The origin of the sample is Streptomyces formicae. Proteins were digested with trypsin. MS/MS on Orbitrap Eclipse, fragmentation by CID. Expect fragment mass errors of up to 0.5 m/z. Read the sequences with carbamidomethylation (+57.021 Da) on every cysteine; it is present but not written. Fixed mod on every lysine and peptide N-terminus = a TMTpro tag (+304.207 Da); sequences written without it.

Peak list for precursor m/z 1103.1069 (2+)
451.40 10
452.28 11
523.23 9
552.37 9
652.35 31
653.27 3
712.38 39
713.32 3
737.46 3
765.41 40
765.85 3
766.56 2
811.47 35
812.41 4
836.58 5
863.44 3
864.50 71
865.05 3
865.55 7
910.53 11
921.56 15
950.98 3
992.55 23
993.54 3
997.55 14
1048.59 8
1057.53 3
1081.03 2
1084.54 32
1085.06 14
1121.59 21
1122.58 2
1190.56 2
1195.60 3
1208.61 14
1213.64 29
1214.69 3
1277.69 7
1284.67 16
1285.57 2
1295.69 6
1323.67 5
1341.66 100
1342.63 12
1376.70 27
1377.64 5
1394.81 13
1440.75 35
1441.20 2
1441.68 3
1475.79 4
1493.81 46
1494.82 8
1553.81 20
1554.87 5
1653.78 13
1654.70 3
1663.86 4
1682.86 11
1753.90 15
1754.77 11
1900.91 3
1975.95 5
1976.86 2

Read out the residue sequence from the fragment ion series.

The precursor at m/z 1103.1069 with charge 2+ has a neutral mass of 2204.199 Da.

y fragments, read from the C-terminus, starting with one water and one proton (19.018):
y1 451.40: +432.38 = K(+304.21)
y2 552.37: +100.97 = T
y3 712.38: +160.01 = C(+57.02)
y4 811.47: +99.09 = V
y5 910.53: +99.06 = V
y6 997.55: +87.02 = S
y7 1084.54: +86.99 = S
y8 1213.64: +129.10 = E
y9 1284.67: +71.03 = A
y10 1341.66: +56.99 = G
y11 1440.75: +99.09 = V
y12 1553.81: +113.06 = L/I
y13 1682.86: +129.05 = E
y14 1753.90: +71.04 = A
The gap from the last y ion to the whole peptide (MH+) is 451.31, which corresponds to F with the terminal +304.21

Stepping through the b ions from the N-terminus, beginning from a proton (1.007):
b1 452.28: +451.27 = F with the terminal +304.21
b2 523.23: +70.95 = A
b3 652.35: +129.12 = E
b4 765.41: +113.06 = L/I
b5 864.50: +99.09 = V
b6 921.56: +57.06 = G
b7 992.55: +70.99 = A
b8 1121.59: +129.04 = E
b9 1208.61: +87.02 = S
b10 1295.69: +87.08 = S
b11 1394.81: +99.12 = V
b12 1493.81: +99.00 = V
b13 1653.78: +159.97 = C(+57.02)
Delta (MH+ - H2O - last b): 533.42 = a gap that fits K(+304.21) + T (order open)

matched_peptide = FAELVGAESSVVCTK; calculated_mass = 2204.201 Da. The ladders do not distinguish L from I.

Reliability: 99%
Ion assignments: 451.40: y1; 552.37: y2; 712.38: y3; 811.47: y4; 910.53: y5; 997.55: y6; 1084.54: y7; 1213.64: y8; 1284.67: y9; 1341.66: y10; 1440.75: y11; 1553.81: y12; 1682.86: y13; 1753.90: y14; 452.28: b1; 523.23: b2; 652.35: b3; 765.41: b4; 864.50: b5; 921.56: b6; 992.55: b7; 1121.59: b8; 1208.61: b9; 1295.69: b10; 1394.81: b11; 1493.81: b12; 1653.78: b13; 1195.60: y8-H2O; 1323.67: y10-H2O; 1190.56: b9-H2O; 1277.69: b10-H2O; 1376.70: b11-H2O; 1475.79: b12-H2O; 737.46: a4; 836.58: a5; 653.27: b3 13C; 713.32: y3 13C; 812.41: y4 13C; 993.54: b7 13C; 1122.58: b8 13C; 1214.69: y8 13C; 1285.57: y9 13C; 1342.63: y10 13C; 1377.64: b11-H2O 13C; 1494.82: b12 13C; 1554.87: y12 13C; 1654.70: b13 13C; 1754.77: y14 13C